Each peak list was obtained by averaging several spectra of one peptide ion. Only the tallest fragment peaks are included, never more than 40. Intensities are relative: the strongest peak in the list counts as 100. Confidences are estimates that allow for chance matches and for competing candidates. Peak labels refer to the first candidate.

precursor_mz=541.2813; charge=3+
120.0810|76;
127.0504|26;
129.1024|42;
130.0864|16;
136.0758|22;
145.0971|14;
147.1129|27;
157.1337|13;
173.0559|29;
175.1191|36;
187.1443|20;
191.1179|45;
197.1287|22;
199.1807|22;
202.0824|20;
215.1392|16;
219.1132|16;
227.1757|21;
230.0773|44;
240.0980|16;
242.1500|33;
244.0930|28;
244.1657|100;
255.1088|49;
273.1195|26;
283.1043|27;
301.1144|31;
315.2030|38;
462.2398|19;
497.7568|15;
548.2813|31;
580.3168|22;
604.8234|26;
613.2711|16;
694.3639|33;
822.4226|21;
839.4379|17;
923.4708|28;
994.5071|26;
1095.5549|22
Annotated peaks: y1 +R 175.1191, y5 580.3168, y6 +N 694.3639, y7 +Q 822.4226, y8 +T 923.4708, y8(2+) 462.2398, y9 +A 994.5071, y9(2+) 497.7568, y10 +T 1095.5549, y10(2+) 548.2813, y11(2+) +L 604.8234, b2 +GD 173.0559, b3 +G 230.0773, b4 +A 301.1144, b4-H2O 283.1043, a3 202.0824, a4 273.1195, GAI internal 242.1500, DGA internal 244.0930, imm(Y) 136.0758
Proposed sequence: GDGAILTATQNGYGKR
Certainty: confident, 99%
Modifications: none
Bonds covered: 11 of 15
Residues whose order the peaks leave open: G1-D2, G12-K15

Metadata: The sample under study is from Escherichia coli. Fragmented using HCD.